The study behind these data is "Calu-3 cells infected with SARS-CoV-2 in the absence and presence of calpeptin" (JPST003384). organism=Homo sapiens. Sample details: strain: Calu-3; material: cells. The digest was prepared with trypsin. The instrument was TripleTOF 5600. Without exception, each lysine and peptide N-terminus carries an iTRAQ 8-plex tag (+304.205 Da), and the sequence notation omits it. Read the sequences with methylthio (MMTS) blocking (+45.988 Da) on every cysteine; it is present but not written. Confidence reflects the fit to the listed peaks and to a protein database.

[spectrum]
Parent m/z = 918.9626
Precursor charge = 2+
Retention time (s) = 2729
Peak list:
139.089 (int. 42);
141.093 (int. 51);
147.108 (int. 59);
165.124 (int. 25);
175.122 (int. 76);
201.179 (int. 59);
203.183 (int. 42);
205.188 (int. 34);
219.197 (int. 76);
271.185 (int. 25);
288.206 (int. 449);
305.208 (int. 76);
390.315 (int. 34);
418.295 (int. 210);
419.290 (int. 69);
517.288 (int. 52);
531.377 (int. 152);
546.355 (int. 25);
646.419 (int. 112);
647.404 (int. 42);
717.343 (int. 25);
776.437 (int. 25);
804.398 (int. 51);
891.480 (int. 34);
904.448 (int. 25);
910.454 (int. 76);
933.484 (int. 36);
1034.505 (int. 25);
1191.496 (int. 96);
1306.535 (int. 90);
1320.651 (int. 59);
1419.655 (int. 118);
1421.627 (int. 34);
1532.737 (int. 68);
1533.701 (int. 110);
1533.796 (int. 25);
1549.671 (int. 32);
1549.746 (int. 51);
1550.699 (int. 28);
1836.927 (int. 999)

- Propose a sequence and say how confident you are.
  LLDEEEATDNDLR (high, 99%)

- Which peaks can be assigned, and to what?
  parent at 1836.927, y2 at 288.206, b1 at 418.295, b2 at 531.377, y12 at 1419.655, b3 at 646.419, y10 at 1191.496, y11 at 1306.535, parent-NH3++ at 910.454, y1 at 175.122, b9 at 1320.651, y7 at 804.398, b11 at 1549.746

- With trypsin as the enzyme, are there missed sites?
  None were missed.

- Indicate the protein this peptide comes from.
  Programmed cell death 6-interacting protein (PDCD6IP, Q8WUM4), residues 457 to 469.

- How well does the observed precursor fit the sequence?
  Theoretical m/z = 918.9601, thus error = +2.8 ppm.

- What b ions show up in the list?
  b1, b2, b3, b9 and b11.